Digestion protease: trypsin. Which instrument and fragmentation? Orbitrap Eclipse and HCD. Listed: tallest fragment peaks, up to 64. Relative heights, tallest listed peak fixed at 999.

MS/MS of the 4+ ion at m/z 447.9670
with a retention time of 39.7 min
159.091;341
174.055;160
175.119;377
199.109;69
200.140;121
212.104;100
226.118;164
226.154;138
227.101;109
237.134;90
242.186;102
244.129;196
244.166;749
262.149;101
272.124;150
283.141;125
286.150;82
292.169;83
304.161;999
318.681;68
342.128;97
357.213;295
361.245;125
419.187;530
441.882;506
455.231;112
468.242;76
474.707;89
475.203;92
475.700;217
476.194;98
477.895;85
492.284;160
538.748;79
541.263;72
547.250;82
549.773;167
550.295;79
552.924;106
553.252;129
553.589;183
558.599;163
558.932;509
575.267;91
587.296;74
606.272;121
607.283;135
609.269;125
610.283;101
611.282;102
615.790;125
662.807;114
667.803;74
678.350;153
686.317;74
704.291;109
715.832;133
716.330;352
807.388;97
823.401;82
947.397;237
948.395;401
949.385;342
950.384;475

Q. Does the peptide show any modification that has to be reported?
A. Yes. Modification(s): oxidation to kynurenine on W12.

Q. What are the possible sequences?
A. IKDPDAAKPEDW(kyn)DER
Posterior probability: 0.90

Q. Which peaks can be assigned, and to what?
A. imm. W (159.09) | y1 (175.12) | b2 (242.19) | y2-H2O (286.15) | y2 (304.16) | PED internal (342.13) | b3 (357.21) | y3 (419.19) | y7++ (475.70) | y9++ (575.27) | y4 (609.27) | y7 (950.38)